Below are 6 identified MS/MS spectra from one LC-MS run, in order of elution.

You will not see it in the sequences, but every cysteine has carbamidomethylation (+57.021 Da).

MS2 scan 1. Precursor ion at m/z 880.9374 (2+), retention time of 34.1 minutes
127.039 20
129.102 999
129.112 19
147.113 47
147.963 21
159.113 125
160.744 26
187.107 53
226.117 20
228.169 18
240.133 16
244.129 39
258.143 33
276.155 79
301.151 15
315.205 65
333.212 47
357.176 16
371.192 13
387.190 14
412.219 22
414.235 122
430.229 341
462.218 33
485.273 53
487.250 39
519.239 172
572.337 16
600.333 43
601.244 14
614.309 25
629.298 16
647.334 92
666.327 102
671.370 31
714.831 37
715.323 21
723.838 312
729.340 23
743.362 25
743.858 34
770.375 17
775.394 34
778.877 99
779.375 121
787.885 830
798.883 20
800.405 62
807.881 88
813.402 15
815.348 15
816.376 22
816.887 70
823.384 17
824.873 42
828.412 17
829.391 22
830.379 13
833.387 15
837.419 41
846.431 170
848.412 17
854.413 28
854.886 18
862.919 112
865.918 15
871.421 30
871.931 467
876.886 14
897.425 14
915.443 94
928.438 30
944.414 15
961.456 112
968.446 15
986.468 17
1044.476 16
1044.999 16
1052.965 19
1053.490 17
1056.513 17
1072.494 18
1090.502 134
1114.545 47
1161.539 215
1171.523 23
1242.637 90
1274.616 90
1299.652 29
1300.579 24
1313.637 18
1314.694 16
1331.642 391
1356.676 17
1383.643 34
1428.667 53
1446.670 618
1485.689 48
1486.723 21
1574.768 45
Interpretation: SVKDGLAEDAQKGGEEK
Estimated confidence: 0.99
Peak identities: y(1)-H2O = 129.102, y(1) = 147.113, a(2) = 159.113, b(2) = 187.107, int VK = 228.169, int KD = 244.129, y(2)-H2O = 258.143, y(2) = 276.155, int KDG = 301.151, b(3) = 315.205, int DGLA = 357.176, int GLAE = 371.192, y(3)-H2O = 387.190, b(4)-H2O = 412.219, int KDGL = 414.235, b(4) = 430.229, y(4) = 462.218, b(5) = 487.250, y(5) = 519.239, a(6) = 572.337, b(6) = 600.333, y(12)-NH3^2 = 629.298, y(6) = 647.334, y(13)^2 = 666.327, b(7) = 671.370, y(14)-H2O^2 = 714.831, y(14)-NH3^2 = 715.323, y(14)^2 = 723.838, b(15)^2 = 743.362, b(15)^2+i = 743.858, y(7) = 775.394, y(15)-H2O^2 = 778.877, y(15)-NH3^2 = 779.375, y(15)^2 = 787.885, b(16)-H2O^2 = 798.883, b(8) = 800.405, b(16)^2 = 807.881, y(8)-H2O = 828.412, y(16)^2 = 837.419, y(8) = 846.431, precursor-H2O^2 = 871.931, b(9)-H2O = 897.425, b(9) = 915.443, y(9) = 961.456, b(10) = 986.468, y(10)-H2O = 1072.494, y(10) = 1090.502, b(11) = 1114.545, y(11) = 1161.539, b(12) = 1242.637, y(12) = 1274.616, b(13) = 1299.652, y(13)-H2O = 1313.637, y(13) = 1331.642, b(14) = 1356.676, y(14)-H2O = 1428.667, y(14) = 1446.670, y(15) = 1574.768

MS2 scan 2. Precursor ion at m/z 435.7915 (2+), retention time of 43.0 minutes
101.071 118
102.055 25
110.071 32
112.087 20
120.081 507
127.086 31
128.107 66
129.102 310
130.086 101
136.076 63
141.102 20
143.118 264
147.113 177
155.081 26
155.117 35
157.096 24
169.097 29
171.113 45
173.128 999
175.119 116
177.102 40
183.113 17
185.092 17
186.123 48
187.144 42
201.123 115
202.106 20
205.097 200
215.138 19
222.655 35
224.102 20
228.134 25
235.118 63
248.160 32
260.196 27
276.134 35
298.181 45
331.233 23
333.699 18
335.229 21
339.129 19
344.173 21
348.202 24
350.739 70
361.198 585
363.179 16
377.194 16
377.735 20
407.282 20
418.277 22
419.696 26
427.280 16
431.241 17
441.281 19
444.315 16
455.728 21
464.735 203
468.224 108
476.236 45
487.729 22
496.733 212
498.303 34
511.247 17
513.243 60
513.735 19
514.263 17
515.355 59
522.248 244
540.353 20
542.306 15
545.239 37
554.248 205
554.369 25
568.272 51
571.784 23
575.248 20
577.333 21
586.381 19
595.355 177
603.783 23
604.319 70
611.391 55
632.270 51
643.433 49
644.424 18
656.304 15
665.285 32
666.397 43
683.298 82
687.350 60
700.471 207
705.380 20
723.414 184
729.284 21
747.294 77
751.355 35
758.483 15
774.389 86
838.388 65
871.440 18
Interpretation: GIGKAIALK
Estimated confidence: 0.90
Peak identities: y(1)-H2O = 129.102, y(1)-NH3 = 130.086, a(2) = 143.118, y(1) = 147.113, b(2) = 171.113, b(3) = 228.134, y(2) = 260.196, y(3) = 331.233, y(7)^2 = 350.739, y(8)^2 = 407.282, precursor-NH3^2 = 427.280, y(4) = 444.315, y(5) = 515.355, b(6) = 540.353, b(7) = 611.391, y(7) = 700.471
Further peaks fit a co-eluting peptide: FGAPHITK, charge 2, m/z 435.74; its peaks: b(2) = 205.097, y(2) = 248.160, b(3) = 276.134, y(4) = 498.303, y(5) = 595.355, y(6) = 666.397, y(7) = 723.414

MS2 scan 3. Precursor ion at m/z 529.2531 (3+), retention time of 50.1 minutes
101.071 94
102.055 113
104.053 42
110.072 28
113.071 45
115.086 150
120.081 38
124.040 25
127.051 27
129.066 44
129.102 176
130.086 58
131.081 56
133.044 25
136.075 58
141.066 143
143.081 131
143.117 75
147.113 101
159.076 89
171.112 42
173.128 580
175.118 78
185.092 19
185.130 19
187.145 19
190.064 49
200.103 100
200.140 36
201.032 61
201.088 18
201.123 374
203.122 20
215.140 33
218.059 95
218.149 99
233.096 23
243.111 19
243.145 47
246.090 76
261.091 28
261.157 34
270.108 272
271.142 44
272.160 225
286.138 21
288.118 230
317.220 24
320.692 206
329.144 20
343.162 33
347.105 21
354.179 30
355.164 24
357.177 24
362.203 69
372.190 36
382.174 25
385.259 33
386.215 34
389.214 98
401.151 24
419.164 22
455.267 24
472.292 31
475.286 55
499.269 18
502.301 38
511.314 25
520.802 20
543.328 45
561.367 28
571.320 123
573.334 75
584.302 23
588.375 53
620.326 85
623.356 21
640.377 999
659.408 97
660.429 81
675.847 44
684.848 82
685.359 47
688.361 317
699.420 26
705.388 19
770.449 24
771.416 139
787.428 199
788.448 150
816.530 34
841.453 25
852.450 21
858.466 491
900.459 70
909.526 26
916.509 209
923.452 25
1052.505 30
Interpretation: GCEGCINHDILVAK
Estimated confidence: 0.90
Peak identities: immonium E = 102.055, immonium H = 110.072, y(1)-H2O = 129.102, y(1)-NH3 = 130.086, immonium C(cam) = 133.044, y(1) = 147.113, a(2) = 190.064, y(2)-H2O = 200.140, y(2)-NH3 = 201.123, b(2) = 218.059, y(2) = 218.149, y(3) = 317.220, b(3) = 347.105, y(8)^2 = 455.267, y(11)^2 = 620.326, y(12)-H2O^2 = 675.847, y(12)^2 = 684.848, y(8) = 909.526
Further peaks fit a co-eluting peptide: GTEMPASPIR, charge 2, m/z 529.77; its peaks: b(2) = 159.076, y(1) = 175.118, b(3) = 288.118, y(5) = 543.328, y(6) = 640.377, y(7) = 771.416, y(8) = 900.459

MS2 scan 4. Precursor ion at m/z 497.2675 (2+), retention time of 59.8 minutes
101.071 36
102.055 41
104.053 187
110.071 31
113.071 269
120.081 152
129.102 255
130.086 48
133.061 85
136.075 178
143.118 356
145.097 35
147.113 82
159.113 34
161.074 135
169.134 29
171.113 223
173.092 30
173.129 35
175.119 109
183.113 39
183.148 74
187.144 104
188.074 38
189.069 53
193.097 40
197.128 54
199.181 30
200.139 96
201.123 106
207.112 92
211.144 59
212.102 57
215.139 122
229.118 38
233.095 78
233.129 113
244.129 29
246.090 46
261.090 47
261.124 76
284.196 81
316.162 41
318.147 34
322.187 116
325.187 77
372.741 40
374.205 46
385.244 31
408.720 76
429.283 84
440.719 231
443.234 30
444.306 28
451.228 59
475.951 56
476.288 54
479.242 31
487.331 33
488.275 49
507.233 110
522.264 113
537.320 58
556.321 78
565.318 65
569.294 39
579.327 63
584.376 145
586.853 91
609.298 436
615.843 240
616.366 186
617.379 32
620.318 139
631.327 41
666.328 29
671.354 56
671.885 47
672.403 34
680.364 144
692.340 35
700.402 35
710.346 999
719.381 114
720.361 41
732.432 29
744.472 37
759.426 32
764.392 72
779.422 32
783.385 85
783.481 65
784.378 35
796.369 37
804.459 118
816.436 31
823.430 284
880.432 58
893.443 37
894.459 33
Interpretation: GLITSAEFR
Estimated confidence: 0.90
Peak identities: immonium E = 102.055, immonium F = 120.081, a(2) = 143.118, b(2) = 171.113, y(1) = 175.119, b(3) = 284.196, y(2) = 322.187, b(4) = 385.244, y(3) = 451.228, y(4) = 522.264, y(5) = 609.298, y(6)-H2O = 692.340, y(6) = 710.346, y(7) = 823.430

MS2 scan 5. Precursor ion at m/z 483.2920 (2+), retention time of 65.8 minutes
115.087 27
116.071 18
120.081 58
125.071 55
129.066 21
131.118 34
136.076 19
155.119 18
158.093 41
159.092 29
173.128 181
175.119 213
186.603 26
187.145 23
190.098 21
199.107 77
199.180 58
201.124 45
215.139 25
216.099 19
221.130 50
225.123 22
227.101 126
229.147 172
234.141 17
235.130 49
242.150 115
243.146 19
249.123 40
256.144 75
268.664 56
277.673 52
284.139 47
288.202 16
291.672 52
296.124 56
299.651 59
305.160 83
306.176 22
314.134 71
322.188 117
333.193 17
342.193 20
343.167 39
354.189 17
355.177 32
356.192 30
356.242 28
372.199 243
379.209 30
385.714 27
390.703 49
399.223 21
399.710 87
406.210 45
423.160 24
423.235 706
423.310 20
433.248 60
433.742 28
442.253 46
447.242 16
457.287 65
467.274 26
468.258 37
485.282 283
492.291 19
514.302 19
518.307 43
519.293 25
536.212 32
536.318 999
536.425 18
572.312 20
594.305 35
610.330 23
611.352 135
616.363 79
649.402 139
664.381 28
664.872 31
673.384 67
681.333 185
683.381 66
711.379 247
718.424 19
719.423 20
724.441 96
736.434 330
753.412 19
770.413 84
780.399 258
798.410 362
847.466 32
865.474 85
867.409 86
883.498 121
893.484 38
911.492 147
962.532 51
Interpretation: LQLPPEIR
Estimated confidence: 0.90
Peak identities: y(1)-NH3 = 158.093, y(1) = 175.119, b(2)-NH3 = 225.123, b(2) = 242.150, y(2) = 288.202, y(5)^2 = 306.176, y(4) = 514.302, y(5) = 611.352, y(6) = 724.441
Further peaks fit a co-eluting peptide: TNRIPESIITFR, charge 3, m/z 482.94; its peaks: b(2) = 216.099, y(2) = 322.188, b(3) = 372.199, y(3) = 423.235, b(4) = 485.282, y(4) = 536.318, y(5) = 649.402, b(6) = 711.379, y(6) = 736.434, b(7) = 798.410, y(7) = 865.474, b(8) = 911.492, y(8) = 962.532

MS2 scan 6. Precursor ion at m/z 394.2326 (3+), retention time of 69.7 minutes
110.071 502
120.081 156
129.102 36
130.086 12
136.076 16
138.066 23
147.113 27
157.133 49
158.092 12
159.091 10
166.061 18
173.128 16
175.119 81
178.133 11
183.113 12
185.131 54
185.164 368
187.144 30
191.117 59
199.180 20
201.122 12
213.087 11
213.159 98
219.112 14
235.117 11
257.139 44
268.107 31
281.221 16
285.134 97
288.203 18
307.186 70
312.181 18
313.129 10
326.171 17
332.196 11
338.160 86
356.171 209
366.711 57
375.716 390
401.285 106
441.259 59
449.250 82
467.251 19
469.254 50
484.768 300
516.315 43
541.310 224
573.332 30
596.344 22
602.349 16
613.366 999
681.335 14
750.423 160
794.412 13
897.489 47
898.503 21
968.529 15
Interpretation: VLAFHPDLLR
Estimated confidence: 0.99
Peak identities: immonium H = 110.071, immonium F = 120.081, y(1)-NH3 = 158.092, y(1) = 175.119, a(2) = 185.164, int AF-CO = 191.117, int PD = 213.087, b(2) = 213.159, int AF = 219.112, int HP = 235.117, int FH-CO = 257.139, int FH = 285.134, y(2) = 288.203, y(5)^2 = 307.186, int PDL = 326.171, int LAF = 332.196, int AFH = 356.171, y(6)-H2O^2 = 366.711, y(6)^2 = 375.716, y(3) = 401.285, y(7)^2 = 449.250, int LAFH = 469.254, y(8)^2 = 484.768, y(4) = 516.315, y(9)^2 = 541.310, y(5)-NH3 = 596.344, y(5) = 613.366, y(6) = 750.423, y(7) = 897.489, y(8) = 968.529

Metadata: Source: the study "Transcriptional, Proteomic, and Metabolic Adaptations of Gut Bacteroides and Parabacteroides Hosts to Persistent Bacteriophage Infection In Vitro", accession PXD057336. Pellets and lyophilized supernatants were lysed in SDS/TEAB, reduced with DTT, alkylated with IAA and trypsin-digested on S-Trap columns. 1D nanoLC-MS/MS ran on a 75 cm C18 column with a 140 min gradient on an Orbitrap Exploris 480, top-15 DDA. Proteins were subjected to digestion with trypsin. Recorded with HCD fragmentation (instrument: Orbitrap Exploris 480).